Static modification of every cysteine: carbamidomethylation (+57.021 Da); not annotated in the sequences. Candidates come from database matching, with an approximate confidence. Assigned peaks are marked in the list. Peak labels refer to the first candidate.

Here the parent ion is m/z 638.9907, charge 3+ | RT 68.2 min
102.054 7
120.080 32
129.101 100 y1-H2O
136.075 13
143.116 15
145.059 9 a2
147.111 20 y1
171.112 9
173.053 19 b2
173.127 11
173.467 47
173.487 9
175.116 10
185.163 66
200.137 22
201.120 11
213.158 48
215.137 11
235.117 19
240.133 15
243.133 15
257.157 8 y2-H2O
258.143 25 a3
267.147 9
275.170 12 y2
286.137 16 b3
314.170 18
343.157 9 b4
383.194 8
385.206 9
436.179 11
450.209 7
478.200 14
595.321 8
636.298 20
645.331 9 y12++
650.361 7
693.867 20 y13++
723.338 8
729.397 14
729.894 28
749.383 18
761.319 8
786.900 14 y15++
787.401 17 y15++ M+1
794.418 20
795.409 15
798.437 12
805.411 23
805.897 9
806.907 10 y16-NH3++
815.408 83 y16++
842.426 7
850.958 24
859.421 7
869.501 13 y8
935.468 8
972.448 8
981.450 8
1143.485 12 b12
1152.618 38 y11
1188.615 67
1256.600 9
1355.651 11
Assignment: DGLGDAPHPDAPGLDLVQK
Confidence: near certain
Mods: none
Elemental formula: C83H131N23O29
Theoretical neutral mass: 1913.9483 Da
Explained intensity: 36%
Bonds covered: 10 of 18
Another precursor seems to contribute: VLIEAAKPGVSVLSLCEK, 3+, precursor 638.36. Ions: b2 = 213.158 | y3 = 436.179 | y5 = 636.298 | y6 = 749.383 | y11 = 1188.615

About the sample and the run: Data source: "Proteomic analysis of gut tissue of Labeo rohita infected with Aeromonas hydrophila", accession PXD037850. The sample material stems from Labeo rohita. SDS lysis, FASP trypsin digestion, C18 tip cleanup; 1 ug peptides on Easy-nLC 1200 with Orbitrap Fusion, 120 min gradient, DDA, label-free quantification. Sample conditions: material: intestine tissue; treatment: vehicle (PBS injection); time: 48 hours post infection. Proteins were subjected to digestion with trypsin. Tandem mass spectra were obtained on Orbitrap Fusion by means of HCD fragmentation.